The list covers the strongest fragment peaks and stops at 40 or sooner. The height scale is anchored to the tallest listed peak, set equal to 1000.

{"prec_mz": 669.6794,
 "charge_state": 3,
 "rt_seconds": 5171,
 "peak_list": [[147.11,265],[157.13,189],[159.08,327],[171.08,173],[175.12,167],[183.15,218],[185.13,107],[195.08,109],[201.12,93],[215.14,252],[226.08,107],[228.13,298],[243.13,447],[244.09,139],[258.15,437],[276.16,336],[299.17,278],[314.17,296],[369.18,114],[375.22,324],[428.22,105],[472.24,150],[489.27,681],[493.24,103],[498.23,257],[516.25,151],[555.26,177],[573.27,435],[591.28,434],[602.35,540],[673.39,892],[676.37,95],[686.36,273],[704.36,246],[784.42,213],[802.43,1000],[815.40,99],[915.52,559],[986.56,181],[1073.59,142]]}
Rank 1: (+57.02)-EGLSFIETSALEALNVEK
Assignment confidence: 0.50
Other possibilities: E(+57.02)GLSFIETSALEALNVEK 0.20; none of these 0.30
Measured neutral mass: 2006.016 Da
Marked peaks (best match): 147.11 [y1] | 157.13 [internal AL-CO] | 159.08 [a1] | 185.13 [internal AL] | 201.12 [internal LS] | 215.14 [internal IE-CO] | 226.08 [b2-H2O] | 228.13 [internal LN] | 243.13 [internal IE] | 244.09 [b2] | 258.15 [y2-H2O] | 276.16 [y2] | 299.17 [internal ALN] | 314.17 [internal ALE] | 375.22 [y3] | 428.22 [internal EALN] | 472.24 [y4-NH3] | 489.27 [y4] | 573.27 [b5-H2O] | 591.28 [b5] | 602.35 [y5] | 673.39 [y6] | 676.37 [a6] | 686.36 [b6-H2O] | 704.36 [b6] | 784.42 [y7-H2O] | 802.43 [y7] | 815.40 [b7-H2O] | 915.52 [y8] | 986.56 [y9] | 1073.59 [y10]

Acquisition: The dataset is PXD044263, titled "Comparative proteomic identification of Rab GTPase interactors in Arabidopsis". The analysed material came from Arabidopsis thaliana. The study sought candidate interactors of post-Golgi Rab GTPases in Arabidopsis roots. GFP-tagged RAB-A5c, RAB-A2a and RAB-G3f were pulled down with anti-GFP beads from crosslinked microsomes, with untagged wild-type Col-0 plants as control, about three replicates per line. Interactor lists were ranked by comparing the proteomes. Recorded for this sample: strain: Col-0; material: roots; treatment: naphthyl acetic acid; dose: 5 µM; time: 3 days after treatment (17 days growth); medium: 0.3x Murashige and Skoog, 1% sucrose, liquid; extract: anti-GFP co-immunoprecipitation of crosslinked microsomes. Enzyme: trypsin. Mass spectrometer: Q Exactive.